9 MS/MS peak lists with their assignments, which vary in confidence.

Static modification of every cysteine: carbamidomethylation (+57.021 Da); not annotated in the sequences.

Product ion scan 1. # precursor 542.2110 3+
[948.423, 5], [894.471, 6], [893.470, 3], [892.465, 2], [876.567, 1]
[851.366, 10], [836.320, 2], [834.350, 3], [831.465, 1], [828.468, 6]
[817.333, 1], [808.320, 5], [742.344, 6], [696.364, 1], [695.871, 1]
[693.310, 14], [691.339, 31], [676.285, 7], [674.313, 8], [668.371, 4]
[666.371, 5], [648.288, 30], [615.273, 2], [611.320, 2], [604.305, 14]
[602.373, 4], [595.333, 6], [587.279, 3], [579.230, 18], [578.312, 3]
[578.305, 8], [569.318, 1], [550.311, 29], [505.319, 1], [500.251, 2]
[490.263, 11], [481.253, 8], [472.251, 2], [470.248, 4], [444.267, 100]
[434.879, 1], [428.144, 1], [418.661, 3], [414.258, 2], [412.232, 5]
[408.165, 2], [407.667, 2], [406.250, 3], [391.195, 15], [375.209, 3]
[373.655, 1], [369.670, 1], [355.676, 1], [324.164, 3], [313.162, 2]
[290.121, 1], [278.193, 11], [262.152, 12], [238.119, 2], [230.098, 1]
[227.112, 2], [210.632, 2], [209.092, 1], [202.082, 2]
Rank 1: SRS[Phospho]VS[Phospho]PCSNVESR (0.55) / S[Phospho]RSVS[Phospho]PCSNVESR (0.40)
Same sequence; the site is what is uncertain.
Fragment matches, assuming the first: b2-17 227.11, y2 262.15, b5-98^2 290.12, b3-98 313.16, y3 391.20, b4-98 412.23, b7-98^2 418.66, y4-18 472.25, y4 490.26, b5-98 579.23, y5-17 587.28, y5 604.31, y6-17 674.31, b6-98 676.29, y6 691.34, y7-17 834.35, b7-98 836.32, y7 851.37, y8 948.42

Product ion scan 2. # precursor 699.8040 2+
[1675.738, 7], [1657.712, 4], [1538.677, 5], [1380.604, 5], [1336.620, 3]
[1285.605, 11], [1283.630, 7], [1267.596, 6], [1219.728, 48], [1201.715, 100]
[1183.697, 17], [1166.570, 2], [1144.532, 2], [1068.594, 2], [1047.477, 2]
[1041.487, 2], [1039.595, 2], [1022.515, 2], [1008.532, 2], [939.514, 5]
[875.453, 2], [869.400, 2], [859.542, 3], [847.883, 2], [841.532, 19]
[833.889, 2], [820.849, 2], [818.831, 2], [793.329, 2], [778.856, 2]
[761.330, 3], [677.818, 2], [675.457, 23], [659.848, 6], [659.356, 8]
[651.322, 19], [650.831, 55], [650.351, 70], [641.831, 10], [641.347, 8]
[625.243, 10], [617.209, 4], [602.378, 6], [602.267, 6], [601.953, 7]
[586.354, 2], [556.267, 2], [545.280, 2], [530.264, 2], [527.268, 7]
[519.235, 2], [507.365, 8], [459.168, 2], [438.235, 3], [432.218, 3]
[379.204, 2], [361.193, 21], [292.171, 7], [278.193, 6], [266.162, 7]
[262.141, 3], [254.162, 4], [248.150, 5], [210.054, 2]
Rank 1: RPGSVSST[Phospho]DQER (0.30) / RPGSVS[Phospho]STDQER (0.25) / RPGSVSS[Phospho]TDQER (0.20) / RPGS[Phospho]VSSTDQER (0.10)
Same sequence; the site is what is uncertain.
Fragment matches, assuming the first: b2 254.16, y3 432.22, b9-98 869.40, y10-98 1047.48, y11-98 1144.53

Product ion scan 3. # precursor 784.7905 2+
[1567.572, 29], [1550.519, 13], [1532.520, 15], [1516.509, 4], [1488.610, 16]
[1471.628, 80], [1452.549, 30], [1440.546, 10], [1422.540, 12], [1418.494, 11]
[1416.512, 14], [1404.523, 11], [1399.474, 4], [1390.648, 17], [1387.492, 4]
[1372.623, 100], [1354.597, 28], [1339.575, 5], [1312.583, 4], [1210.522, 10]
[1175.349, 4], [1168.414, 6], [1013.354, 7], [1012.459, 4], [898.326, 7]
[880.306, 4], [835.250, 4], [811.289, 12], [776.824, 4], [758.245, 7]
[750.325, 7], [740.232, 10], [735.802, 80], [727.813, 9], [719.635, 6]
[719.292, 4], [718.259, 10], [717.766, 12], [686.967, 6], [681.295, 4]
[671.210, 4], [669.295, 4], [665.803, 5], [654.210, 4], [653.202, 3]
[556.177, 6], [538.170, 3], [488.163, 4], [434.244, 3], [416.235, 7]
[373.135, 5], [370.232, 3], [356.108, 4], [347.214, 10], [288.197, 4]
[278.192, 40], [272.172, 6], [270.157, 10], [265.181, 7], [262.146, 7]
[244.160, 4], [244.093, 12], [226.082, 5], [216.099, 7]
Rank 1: GRRS[Phospho]S[Phospho]DTEEESR (0.70) / GRRSS[Phospho]DT[Phospho]EEESR (0.05)
Same sequence; the site is what is uncertain.
Fragment matches, assuming the first: y2 262.15, b3 370.23, b10^2 654.21, precursor-98^2 735.80, y6 750.33

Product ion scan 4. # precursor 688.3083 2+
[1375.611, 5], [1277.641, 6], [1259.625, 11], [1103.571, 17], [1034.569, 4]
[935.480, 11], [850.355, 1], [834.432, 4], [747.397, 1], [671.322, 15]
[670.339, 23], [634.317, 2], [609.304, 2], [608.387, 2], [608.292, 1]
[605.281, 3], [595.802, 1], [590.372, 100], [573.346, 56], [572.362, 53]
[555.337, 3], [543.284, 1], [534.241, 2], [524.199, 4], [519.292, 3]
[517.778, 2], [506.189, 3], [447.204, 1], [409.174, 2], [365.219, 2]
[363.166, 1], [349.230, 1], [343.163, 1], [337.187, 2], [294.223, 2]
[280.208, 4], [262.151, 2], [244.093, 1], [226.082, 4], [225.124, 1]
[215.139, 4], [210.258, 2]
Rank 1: SSS[Phospho]VTSIDKESR (0.85)
Elemental formula: C51H91N16O26P
Bonds covered: 7 of 11
Fragment matches: b3-98 244.09, y2 262.15, b4-98 343.16, y9^2 517.78, y4 519.29, y11-98^2 595.80, y5 634.32, y6 747.40, y7 834.43, y8 935.48, y10-98 1103.57, precursor 1375.61

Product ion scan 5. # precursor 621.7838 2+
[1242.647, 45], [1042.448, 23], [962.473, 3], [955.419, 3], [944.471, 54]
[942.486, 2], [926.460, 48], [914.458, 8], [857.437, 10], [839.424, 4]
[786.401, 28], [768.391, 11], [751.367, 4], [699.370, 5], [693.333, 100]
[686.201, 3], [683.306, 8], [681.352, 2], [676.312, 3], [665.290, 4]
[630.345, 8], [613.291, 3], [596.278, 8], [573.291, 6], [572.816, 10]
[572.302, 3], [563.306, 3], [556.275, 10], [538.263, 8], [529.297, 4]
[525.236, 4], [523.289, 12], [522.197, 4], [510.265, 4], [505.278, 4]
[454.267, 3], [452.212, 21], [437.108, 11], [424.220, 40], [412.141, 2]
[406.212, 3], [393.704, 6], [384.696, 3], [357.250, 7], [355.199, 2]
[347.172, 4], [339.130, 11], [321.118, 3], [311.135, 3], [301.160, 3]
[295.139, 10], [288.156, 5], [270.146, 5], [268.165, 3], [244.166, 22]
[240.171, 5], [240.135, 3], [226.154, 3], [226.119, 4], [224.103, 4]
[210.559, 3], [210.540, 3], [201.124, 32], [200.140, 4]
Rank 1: TVSAS[Phospho]STGDLPK (0.55) / TVSASS[Phospho]TGDLPK (0.40)
Same sequence; the site is what is uncertain.
Fragment matches, assuming the first: b2 201.12, y2-18 226.15, y2 244.17, b3-18 270.15, b3 288.16, y3 357.25, y8-98^2 393.70, y4-18 454.27, y5 529.30, y6 630.35, y7-18 699.37, y8-98 786.40, y9-98 857.44, y10-98 944.47, y9 955.42, y10 1042.45

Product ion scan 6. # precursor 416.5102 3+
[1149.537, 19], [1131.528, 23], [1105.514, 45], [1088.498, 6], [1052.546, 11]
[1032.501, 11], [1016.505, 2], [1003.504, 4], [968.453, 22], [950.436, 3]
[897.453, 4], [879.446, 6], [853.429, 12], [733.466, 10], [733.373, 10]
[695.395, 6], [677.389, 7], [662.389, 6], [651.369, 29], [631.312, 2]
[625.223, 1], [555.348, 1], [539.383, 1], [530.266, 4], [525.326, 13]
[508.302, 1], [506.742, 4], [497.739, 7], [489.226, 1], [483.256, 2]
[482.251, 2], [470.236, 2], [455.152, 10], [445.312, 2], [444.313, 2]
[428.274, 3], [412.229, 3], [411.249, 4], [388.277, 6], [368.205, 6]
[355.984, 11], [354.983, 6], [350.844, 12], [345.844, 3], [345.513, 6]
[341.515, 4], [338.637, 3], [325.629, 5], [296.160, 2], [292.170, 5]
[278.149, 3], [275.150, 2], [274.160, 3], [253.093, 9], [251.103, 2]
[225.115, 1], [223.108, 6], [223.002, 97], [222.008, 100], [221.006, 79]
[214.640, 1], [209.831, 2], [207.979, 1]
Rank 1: HDSDTS[Phospho]PPRR (0.60) / HDSDT[Phospho]SPPRR (0.25) / HDS[Phospho]DTSPPRR (0.05)
Same sequence; the site is what is uncertain.
Fragment matches, assuming the first: y3^2 214.64, b2 253.09, y3-17 411.25, y3 428.27, b4 455.15, y9-98^2 506.74, y4-17 508.30, y4 525.33, b6-98 625.22, y6-98 695.40, y8-98 897.45

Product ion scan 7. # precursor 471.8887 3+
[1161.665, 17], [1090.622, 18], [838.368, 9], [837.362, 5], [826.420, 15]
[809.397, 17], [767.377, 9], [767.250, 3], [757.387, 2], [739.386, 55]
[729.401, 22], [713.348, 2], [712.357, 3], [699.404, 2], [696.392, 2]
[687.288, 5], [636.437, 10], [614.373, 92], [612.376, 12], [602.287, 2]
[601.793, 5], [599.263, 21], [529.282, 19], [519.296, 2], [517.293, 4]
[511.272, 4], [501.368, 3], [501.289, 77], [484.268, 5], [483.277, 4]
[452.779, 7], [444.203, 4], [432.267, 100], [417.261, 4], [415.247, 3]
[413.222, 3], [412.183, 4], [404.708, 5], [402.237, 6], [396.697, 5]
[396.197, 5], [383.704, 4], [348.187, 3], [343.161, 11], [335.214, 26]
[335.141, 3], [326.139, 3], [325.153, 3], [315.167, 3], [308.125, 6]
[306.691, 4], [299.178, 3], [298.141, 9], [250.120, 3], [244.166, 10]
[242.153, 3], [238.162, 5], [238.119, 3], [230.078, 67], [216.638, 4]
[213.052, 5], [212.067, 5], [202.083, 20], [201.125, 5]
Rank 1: QS[Phospho]PGHQSPLASPK (0.85)
Elemental formula: C57H93N18O22P
Bonds covered: 5 of 12
Fragment matches: y2 244.17, y6^2 306.69, y4 402.24, y10^2 511.27, y6 612.38, y7 699.40

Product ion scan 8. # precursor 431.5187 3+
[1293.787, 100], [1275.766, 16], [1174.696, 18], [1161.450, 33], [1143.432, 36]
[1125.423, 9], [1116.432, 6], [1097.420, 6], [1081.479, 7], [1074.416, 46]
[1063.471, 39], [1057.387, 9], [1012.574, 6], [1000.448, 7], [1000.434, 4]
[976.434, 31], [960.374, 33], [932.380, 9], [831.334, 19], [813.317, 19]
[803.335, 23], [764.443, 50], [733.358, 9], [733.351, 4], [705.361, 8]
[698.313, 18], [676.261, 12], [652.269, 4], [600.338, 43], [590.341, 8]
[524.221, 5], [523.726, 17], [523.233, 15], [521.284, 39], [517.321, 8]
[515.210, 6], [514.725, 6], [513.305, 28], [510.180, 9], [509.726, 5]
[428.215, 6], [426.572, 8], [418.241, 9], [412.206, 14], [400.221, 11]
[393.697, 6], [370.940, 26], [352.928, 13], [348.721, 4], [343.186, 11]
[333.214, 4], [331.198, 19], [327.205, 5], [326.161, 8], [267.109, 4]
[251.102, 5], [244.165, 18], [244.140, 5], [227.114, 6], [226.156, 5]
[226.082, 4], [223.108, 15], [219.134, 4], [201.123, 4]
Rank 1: WRS[Phospho]PSHENSI (0.99)
Elemental formula: C52H78N17O20P
Bonds covered: 5 of 9
Fragment matches: y2-18 201.12, y2 219.13, b2-17 326.16, b2 343.19, b3-98 412.21, internal PSHENS 652.27, b5-18 676.26, b6-98 733.35, a6 803.34, b6-18 813.32, b6 831.33, a7 932.38, b7 960.37, b8-98 976.43, b8-17 1057.39, b9-98 1063.47, b8 1074.42, b9-18 1143.43, b9 1161.45

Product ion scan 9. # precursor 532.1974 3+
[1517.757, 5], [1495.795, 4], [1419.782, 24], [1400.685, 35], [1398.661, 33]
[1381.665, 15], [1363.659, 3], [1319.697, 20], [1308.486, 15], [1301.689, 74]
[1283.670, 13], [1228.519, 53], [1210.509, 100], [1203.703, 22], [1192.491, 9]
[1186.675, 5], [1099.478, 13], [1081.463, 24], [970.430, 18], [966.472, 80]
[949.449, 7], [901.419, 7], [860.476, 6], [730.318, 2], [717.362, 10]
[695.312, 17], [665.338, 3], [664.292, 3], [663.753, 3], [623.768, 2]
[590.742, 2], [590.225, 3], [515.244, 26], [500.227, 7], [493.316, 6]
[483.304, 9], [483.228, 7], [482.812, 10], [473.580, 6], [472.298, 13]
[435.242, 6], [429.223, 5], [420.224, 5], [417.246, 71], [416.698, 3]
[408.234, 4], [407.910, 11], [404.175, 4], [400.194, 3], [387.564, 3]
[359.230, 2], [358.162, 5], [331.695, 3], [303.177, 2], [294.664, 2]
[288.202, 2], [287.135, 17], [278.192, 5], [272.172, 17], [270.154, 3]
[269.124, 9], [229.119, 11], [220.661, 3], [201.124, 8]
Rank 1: AVEES[Phospho]S[Phospho]DEERQR (0.90)
Elemental formula: C55H93N19O32P2
Bonds covered: 4 of 11
Fragment matches: y4^2 294.66, y2 303.18, y6^2 416.70, y10-98^2 663.75, y5 717.36, y7-98 901.42

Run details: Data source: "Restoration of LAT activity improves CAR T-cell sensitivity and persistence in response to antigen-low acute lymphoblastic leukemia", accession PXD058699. Sample species: Homo sapiens. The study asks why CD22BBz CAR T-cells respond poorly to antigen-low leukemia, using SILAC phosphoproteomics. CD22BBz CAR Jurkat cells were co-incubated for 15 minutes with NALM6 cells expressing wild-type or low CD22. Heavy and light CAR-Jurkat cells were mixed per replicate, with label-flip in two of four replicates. Protein cleavage by trypsin. MS used: Q Exactive HF-X. Fragment peaks have been charge-reduced to 1+ wherever their charge could be determined.